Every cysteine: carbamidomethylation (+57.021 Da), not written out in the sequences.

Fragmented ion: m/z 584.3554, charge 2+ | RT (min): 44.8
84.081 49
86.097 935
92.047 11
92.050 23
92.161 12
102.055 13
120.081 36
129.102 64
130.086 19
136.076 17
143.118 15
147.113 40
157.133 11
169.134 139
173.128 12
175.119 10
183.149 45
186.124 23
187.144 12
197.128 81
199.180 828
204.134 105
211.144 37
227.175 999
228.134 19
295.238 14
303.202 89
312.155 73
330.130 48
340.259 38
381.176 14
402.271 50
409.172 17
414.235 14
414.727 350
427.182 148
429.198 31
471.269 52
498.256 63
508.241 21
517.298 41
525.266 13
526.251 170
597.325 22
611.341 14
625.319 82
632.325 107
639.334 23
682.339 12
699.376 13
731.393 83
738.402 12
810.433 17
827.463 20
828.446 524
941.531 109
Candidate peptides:
* LILPLLEDNK: 90%
Calculated monoisotopic mass: 1166.6911 Da
Error: +4.4 ppm
Backbone bonds with an ion: 4 of 9
Observed mass: 1166.696 Da
Order taken from the database: L5-N9
Assignments: y1 = 147.11 | y6 = 731.39 | y7 = 828.45 | y7^2 = 414.73 | y8 = 941.53 | y8^2 = 471.27 | b2 = 227.18 | b3 = 340.26 | y1-H2O = 129.10 | y1-NH3 = 130.09 | y7-H2O = 810.43 | a2 = 199.18 | internal LP-CO = 183.15 | internal LP = 211.14 | internal PLLEDN = 682.34 | imm(K-NH3) = 84.08 | imm(L/I) = 86.10 | imm(E) = 102.06

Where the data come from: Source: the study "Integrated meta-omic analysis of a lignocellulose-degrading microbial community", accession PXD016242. Sample details: organism: SEM1b microbial consortium (Ruminiclostridium thermocellum, Coprothermobacter proteolyticus, Methanothermobacter thermautotrophicus and others); material: cells from culture; medium: spruce cellulose medium; time: 23 h. Cleavage enzyme: trypsin. The mass spectrometer used was Q Exactive, with HCD as the fragmentation method.